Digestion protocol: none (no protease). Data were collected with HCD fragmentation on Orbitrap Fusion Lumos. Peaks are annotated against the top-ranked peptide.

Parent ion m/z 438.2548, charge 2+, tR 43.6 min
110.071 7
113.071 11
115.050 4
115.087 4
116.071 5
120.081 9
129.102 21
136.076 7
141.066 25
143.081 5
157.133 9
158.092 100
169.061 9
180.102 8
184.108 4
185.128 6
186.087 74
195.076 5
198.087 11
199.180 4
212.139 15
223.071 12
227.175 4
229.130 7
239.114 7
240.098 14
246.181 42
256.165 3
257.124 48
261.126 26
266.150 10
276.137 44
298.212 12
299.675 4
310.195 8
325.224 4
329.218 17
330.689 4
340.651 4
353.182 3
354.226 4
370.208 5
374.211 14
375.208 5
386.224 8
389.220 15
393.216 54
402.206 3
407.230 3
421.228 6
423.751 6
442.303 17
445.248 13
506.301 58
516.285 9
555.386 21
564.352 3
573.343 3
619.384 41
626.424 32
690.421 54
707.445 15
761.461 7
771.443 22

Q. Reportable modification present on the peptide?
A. Yes, the peptide bears oxidation on M6.

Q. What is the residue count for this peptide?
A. Number of residues: 8.

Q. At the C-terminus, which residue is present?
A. Valine (V)

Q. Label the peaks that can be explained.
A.
- 246.181: y2 +KV
- 393.216: y3 +M[Oxidation]
- 506.301: y4 +I
- 619.384: y5 +I
- 310.195: y5^2+
- 690.421: y6 +A
- 761.461: y7 +A
- 186.087: b2 +NA
- 257.124: b3 +A
- 370.208: b4 +I
- 329.218: y3-CH4SO
- 375.208: y3-H2O
- 442.303: y4-CH4SO
- 555.386: y5-CH4SO
- 626.424: y6-CH4SO
- 169.061: b2-NH3
- 239.114: b3-H2O
- 240.098: b3-NH3
- 353.182: b4-NH3
- 158.092: a2
- 229.130: a3
- 115.087: internal AA-CO
- 143.081: internal AA
- 157.133: internal AI-CO
- 185.128: internal AI
- 199.180: internal II-CO
- 227.175: internal II
- 256.165: internal AAI
- 261.126: internal IM[Oxidation]
- 276.137: internal M[Oxidation]K
- 298.212: internal AII
- 374.211: internal IIM[Oxidation]
- 389.220: internal IM[Oxidation]K
- 445.248: internal AIIM[Oxidation]

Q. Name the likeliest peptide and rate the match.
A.
* NAAIIM[Oxidation]KV (99%)

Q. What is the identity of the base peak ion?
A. Ion: a2. m/z: 158.092. Corresponds to the first 2 residues (NA), charge 1+, minus CO.

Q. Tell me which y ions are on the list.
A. y2, y3, y4, y5, y6 and y7.

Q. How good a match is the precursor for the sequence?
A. The calculated m/z equals 438.2546; accordingly, the error equals +0.5 ppm.

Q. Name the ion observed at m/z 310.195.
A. mz=310.195; ion=y5^2+; description=the last 5 residues (IIMKV), charge 2+